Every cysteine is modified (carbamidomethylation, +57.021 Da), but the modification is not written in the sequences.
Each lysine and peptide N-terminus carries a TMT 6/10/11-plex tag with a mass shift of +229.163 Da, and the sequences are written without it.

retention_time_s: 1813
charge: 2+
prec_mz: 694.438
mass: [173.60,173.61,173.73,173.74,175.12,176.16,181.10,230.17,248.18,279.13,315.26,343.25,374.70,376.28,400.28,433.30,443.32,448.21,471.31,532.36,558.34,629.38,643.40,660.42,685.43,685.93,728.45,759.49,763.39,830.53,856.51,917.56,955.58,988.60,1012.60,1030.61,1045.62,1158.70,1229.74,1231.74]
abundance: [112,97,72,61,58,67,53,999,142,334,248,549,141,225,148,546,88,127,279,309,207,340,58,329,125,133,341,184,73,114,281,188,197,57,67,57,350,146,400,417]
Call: LGASAVQVGK (0.99)
Modifications: only the fixed ones; Molecular formula: C56[13C]8H112N14[15N]2O17; Matched intensity: 73%; Backbone bonds with an ion: 9 of 9; Source protein: glutamate synthase (NADPH) (DQK91_01380, A0A6P1ZLD3); Organism: Oceanidesulfovibrio marinus; Observed mass: 1386.861 Da; Order not shown by the fragments: none
Matched peaks:
230.17	tag ion
315.26	a1
343.25	b1
376.28	y1
400.28	b2
433.30	y2
443.32	a3
471.31	b3
532.36	y3
558.34	b4
629.38	b5
643.40	y4-NH3
660.42	y4
685.43	precursor-H2O++
685.93	precursor-NH3++
728.45	b6
759.49	y5
830.53	y6
856.51	b7
917.56	y7
955.58	b8
988.60	y8
1012.60	b9
1045.62	y9

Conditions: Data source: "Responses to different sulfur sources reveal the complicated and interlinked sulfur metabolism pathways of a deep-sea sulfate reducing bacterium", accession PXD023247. The sample analysed here came from Oceanidesulfovibrio marinus. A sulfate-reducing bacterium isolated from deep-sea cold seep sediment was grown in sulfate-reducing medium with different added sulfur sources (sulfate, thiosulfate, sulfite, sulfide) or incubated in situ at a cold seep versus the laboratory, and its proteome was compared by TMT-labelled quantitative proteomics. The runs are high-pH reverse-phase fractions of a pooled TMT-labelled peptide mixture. The peptides result from digestion with trypsin. Note that the data were acquired on Q Exactive Plus with HCD fragmentation.